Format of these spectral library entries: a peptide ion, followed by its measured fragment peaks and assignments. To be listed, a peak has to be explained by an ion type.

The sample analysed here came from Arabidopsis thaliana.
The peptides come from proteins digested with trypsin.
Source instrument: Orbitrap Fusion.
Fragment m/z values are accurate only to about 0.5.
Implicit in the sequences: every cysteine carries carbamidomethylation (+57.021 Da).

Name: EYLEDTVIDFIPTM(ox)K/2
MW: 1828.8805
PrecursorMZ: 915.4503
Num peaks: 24
120.23 11 immonium F
129.25 9 y1-H2O
265.27 18 a2
293.16 26 b2
388.25 12 b3-H2O
474.32 16 y4-H2O
492.33 100 y4
493.29 18 y4 iso1
605.44 12 y5
733.39 15 b6-H2O
751.49 9 b6
752.50 13 y6
832.50 12 b7-H2O
850.47 10 b7
867.54 21 y7
868.61 10 y7 iso1
980.60 38 y8
981.59 18 y8 iso1
1079.62 16 y9
1180.71 10 y10
1295.74 16 y11
1296.86 10 y11 iso1
1424.84 9 y12
1425.83 9 y12 iso1
Confidence: 99%

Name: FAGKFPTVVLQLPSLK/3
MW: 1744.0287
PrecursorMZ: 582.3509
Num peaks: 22
120.24 30 immonium F
191.15 24 a2
219.16 25 b2
242.25 23 y2-H2O
399.91 19 y7 2+
415.92 29 b8-H2O 2+
424.86 26 b8 2+
444.32 77 y4
474.53 32 b9 2+
551.35 27 b5
557.36 59 y5
668.41 30 y6-NH3
685.48 85 y6
686.43 31 y6 iso1
731.43 26 b7-H2O
749.47 28 b7
798.52 100 y7
848.49 79 b8
849.50 37 b8 iso1
897.62 40 y8
947.59 47 b9
948.67 33 b9 iso1
Confidence: 99%

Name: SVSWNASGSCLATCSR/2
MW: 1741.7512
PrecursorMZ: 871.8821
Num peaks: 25
175.21 14 y1
187.15 17 b2
246.23 16 a3
262.19 12 y2
274.16 35 b3
422.24 15 y3
442.27 16 b4-H2O
523.31 35 y4
574.28 11 b5
594.37 32 y5
628.36 14 b6-NH3
645.40 16 b6
735.57 15 y13 2+
779.03 12 y14 2+
862.72 34 parent-H2O 2+
954.46 20 y8
955.55 11 y8 iso1
1011.50 64 y9
1012.50 29 y9 iso1
1098.55 100 y10
1099.54 55 y10 iso1
1169.59 54 y11
1170.59 29 y11 iso1
1283.61 61 y12
1284.65 39 y12 iso1
Confidence: 99%